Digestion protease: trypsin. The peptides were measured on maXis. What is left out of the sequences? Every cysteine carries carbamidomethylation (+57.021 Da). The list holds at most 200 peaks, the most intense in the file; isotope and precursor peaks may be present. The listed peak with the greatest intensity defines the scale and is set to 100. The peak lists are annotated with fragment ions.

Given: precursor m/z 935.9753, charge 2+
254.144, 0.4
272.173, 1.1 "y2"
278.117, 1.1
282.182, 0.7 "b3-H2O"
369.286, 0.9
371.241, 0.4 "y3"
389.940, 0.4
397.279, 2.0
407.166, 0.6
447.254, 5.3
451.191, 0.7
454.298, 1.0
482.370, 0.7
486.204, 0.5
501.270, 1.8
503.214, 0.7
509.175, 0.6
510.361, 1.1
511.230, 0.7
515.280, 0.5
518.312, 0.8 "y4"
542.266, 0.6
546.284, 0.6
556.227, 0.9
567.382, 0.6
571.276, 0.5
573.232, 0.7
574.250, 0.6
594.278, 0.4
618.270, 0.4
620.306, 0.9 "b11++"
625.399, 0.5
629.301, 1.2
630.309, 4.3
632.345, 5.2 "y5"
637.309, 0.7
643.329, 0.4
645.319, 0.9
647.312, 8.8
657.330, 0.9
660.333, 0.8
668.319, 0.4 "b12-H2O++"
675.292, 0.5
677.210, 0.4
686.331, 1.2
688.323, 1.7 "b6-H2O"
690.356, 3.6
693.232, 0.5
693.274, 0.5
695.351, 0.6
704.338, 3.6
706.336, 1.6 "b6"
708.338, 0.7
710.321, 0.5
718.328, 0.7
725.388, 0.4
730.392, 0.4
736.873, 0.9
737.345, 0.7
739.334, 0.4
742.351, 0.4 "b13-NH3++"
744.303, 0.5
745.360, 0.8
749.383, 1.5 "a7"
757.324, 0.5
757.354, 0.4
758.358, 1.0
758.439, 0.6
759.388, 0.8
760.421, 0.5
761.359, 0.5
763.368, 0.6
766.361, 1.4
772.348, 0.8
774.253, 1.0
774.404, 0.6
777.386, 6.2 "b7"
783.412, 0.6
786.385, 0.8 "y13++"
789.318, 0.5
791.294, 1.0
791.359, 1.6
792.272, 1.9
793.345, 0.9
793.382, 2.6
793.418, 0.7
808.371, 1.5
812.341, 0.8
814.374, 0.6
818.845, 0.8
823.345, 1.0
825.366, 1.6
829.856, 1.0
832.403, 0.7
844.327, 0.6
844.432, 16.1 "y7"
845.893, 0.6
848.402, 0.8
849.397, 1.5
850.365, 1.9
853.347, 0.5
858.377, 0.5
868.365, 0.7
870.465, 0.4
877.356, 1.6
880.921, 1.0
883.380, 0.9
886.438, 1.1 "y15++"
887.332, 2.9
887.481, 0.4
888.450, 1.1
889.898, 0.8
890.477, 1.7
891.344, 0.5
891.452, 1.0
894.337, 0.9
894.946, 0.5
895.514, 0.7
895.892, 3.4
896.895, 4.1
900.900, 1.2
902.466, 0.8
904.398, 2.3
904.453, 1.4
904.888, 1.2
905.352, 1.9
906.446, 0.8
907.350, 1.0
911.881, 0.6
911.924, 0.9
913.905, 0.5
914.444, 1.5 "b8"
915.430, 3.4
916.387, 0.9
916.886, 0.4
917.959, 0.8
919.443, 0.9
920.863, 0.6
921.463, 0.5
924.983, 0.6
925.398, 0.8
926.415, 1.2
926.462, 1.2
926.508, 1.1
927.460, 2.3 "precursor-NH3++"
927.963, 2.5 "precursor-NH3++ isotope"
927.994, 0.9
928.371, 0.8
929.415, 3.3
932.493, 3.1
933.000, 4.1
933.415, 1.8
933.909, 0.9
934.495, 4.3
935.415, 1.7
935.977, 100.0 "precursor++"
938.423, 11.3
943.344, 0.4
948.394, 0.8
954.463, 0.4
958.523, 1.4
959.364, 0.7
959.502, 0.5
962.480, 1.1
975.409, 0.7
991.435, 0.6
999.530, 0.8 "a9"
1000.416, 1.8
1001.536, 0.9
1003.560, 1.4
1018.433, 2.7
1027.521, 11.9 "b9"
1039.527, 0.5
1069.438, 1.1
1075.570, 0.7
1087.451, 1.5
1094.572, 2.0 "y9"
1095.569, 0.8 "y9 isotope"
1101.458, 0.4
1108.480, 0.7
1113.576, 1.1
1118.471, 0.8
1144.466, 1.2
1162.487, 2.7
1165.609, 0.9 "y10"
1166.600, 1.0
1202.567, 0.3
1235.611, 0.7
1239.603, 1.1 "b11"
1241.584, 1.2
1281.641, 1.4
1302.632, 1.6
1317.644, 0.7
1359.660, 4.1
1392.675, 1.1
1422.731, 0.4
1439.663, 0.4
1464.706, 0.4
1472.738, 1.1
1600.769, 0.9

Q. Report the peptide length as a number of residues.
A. A total of 16 residues.

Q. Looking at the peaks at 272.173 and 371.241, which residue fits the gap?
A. Gap 99.068: valine (V), residue mass 99.068.

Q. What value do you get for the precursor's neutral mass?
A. The m/z less the proton mass (1.00728), all multiplied by 2, is 1869.936 Da.

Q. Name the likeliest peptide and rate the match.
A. VSLYQDAHIPDNFVPR (99%)
Likely interfering peptide: IVALIGGPCTEGPGTIVSK/2 at m/z 935.01, with b4 at 397.279, y8 at 758.439, y9 at 887.481, y13 at 1302.632, y14 at 1359.660, y15 at 1472.738